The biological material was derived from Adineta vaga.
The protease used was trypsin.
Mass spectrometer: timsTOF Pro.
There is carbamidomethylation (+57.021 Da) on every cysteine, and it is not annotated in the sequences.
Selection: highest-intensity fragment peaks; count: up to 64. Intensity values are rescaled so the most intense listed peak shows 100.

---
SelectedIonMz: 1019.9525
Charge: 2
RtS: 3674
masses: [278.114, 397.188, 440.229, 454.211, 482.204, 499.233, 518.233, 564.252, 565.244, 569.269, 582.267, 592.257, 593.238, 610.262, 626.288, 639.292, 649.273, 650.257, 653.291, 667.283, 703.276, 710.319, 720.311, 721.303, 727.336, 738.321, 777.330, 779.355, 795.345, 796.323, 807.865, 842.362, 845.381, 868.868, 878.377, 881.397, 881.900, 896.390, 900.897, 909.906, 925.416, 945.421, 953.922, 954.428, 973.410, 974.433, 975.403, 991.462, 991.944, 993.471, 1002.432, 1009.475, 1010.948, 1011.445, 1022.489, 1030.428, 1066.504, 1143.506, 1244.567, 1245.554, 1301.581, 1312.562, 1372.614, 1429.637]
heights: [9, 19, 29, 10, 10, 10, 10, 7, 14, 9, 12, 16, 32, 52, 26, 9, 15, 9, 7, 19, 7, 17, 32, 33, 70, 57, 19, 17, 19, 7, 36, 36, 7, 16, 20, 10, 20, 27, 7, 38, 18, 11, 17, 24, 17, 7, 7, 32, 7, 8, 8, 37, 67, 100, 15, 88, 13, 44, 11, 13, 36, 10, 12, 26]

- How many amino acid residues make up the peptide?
  21 residues.

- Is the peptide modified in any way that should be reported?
  The answer is no.

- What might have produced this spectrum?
  GYGFGQGAGTLGMDTGEHLGN
Est. probability: 99%
Alternatives: none close

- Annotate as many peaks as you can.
  440.23 y4+; 569.27 y5+; 626.29 y6+; 727.34 y7+; 842.36 y8+; 973.41 y9+; 1030.43 y10+; 1143.51 y11+; 1244.57 y12+; 1301.58 y13+; 1372.61 y14+; 1429.64 y15+; 779.36 y16++; 807.87 y17++; 881.40 y18++; 909.91 y19++; 278.11 b3+; 482.20 b5+; 610.26 b6+; 667.28 b7+; 738.32 b8+; 795.35 b9+; 896.39 b10+; 1009.48 b11+; 1066.50 b12+; 1312.56 b14+; 868.87 b18++; 925.42 b19++; 953.92 b20++; 710.32 y7-NH3+; 900.90 y19-H2O++; 592.26 b6-H2O+; 593.24 b6-NH3+; 649.27 b7-H2O+; 650.26 b7-NH3+; 720.31 b8-H2O+; 721.30 b8-NH3+; 777.33 b9-H2O+; 878.38 b10-H2O+; 991.46 b11-H2O+; 945.42 b20-NH3++; 454.21 a5+; 582.27 a6+; 639.29 a7+; 1010.95 prec-H2O++; 1011.45 prec-NH3++; 881.90 y18++ iso1; 954.43 b20++ iso1

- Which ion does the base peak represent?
  The peak at m/z 1011.445 is prec-NH3++: the whole peptide after loss of ammonia.

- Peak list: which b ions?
  b3, b5, b6, b7, b8, b9, b10, b11, b12, b14, b18, b19 and b20.

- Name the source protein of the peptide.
  LIM zinc-binding domain-containing protein (EDS130_LOCUS13310, A0A814SZD4, Adineta ricciae), residues 71 to 91 (other genes whose proteins hold it: 5).

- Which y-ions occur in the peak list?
  y4, y5, y6, y7, y8, y9, y10, y11, y12, y13, y14, y15, y16, y17, y18 and y19.